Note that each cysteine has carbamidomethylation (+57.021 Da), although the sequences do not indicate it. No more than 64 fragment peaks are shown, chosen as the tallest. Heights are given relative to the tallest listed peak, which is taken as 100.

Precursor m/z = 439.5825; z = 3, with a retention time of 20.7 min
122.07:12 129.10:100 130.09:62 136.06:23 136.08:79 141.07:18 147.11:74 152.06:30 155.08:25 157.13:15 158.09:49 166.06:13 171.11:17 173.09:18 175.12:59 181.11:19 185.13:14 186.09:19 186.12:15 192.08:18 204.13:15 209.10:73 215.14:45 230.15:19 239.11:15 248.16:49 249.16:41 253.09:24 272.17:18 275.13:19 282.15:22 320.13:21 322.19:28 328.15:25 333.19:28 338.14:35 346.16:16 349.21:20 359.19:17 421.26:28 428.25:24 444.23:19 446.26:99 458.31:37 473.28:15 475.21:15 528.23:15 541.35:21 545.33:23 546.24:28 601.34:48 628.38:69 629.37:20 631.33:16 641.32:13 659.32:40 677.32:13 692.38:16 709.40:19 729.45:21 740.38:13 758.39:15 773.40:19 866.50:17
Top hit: IEAHHAIVPTTK [99%]
Modifications: none
Formula: C59H97N17O17
Monoisotopic mass: 1315.7248 Da
Mass error: +0.6 ppm
Backbone bonds with an ion: 8 of 11
Species: Proteus mirabilis
Matched peaks: 129.10 [y1-H2O] | 130.09 [y1-NH3] | 147.11 [y1] | 215.14 [a2] | 230.15 [y2-H2O] | 248.16 [y2] | 320.13 [internal-EAH-H2O] | 322.19 [internal-HAI] | 338.14 [internal-EAH] | 346.16 [internal-AHH] | 349.21 [y3] | 421.26 [internal-HAIV] | 428.25 [y4-H2O] | 446.26 [y4] | 475.21 [internal-EAHH] | 545.33 [y5] | 631.33 [a6] | 641.32 [b6-H2O] | 659.32 [b6] | 729.45 [y7] | 866.50 [y8]

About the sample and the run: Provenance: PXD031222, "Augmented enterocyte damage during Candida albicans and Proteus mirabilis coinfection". Species in the dataset: Candida albicans and Proteus mirabilis HI4320. Recorded for this sample: strain: HI4320; medium: KBM cell culture medium; treatment: none (unconditioned medium); time: 5 h. The digesting enzyme was trypsin. Data acquired on Q Exactive HF.